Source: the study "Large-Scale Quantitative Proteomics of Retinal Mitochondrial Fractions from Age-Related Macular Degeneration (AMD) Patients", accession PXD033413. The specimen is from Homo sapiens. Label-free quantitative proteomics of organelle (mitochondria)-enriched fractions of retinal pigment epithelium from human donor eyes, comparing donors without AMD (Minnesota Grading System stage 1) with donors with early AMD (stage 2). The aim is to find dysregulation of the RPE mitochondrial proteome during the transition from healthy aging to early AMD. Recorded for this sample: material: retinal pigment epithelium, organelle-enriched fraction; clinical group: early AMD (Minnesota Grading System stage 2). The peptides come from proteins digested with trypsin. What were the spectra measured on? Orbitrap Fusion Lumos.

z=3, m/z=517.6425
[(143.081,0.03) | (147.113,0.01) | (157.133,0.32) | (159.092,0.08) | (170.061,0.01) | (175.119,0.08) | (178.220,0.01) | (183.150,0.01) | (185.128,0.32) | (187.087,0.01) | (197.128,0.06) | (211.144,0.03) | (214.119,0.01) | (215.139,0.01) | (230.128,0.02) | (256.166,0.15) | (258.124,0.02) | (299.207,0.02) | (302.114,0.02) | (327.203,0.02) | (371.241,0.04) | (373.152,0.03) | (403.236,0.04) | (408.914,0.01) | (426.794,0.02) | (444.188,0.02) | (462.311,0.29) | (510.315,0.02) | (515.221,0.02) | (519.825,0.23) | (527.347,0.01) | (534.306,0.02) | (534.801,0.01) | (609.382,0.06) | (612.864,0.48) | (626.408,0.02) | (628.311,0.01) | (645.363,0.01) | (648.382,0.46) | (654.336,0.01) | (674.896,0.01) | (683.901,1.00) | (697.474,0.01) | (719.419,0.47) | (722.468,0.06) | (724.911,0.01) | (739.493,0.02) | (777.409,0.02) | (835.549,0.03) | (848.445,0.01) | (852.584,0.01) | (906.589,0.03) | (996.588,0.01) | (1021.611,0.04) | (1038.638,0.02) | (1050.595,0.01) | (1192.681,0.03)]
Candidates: {"LAAAWDALIVRPVR": "very high"}
PTMs: none
Precursor error: -2.3 ppm
Backbone bonds with an ion: 11 of 13
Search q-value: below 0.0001
Fragment annotation: 175.119 = y1, 371.241 = y3, 626.408 = y5, 739.493 = y6, 852.584 = y7, 426.794 = y7++, 462.311 = y8++, 1038.638 = y9, 519.825 = y9++, 612.864 = y10++, 648.382 = y11++, 683.901 = y12++, 719.419 = y13++, 185.128 = b2, 256.166 = b3, 327.203 = b4, 628.311 = b6, 510.315 = y4-NH3, 609.382 = y5-NH3, 722.468 = y6-NH3, 835.549 = y7-NH3, 906.589 = y8-NH3, 1021.611 = y9-NH3, 674.896 = y12-H2O++, 157.133 = a2, 299.207 = a4, 143.081 = AA internal, 197.128 = PV internal, 214.119 = AAA internal, 230.128 = AW-CO internal, 258.124 = AW internal, 302.114 = WD internal, 373.152 = AWD internal, 444.188 = AAWD internal, 159.092 = immonium W